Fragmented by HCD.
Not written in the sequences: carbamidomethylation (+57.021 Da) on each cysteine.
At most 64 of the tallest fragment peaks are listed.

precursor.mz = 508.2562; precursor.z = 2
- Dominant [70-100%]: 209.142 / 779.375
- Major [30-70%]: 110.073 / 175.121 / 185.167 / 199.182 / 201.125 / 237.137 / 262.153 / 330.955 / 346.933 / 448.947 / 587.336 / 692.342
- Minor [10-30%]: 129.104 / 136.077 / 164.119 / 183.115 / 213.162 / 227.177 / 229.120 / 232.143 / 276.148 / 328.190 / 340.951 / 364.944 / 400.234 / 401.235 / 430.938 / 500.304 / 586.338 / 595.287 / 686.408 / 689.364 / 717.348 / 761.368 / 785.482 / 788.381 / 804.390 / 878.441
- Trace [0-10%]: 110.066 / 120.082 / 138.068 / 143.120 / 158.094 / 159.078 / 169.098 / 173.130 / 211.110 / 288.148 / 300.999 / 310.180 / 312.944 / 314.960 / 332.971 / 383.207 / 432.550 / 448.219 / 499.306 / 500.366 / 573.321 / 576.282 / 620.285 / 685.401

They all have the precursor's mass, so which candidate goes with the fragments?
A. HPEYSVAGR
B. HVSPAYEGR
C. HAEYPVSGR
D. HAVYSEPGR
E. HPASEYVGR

B

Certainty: 99%
Fragment assignments:
* 175.121 = y1
* 232.143 = y2
* 595.287 = y5
* 692.342 = y6
* 779.375 = y7
* 878.441 = y8
* 237.137 = b2
* 158.094 = y1-NH3
* 761.368 = y7-H2O
* 209.142 = a2
* 169.098 = int(PA)
* 110.073 = immonium H
* 136.077 = immonium Y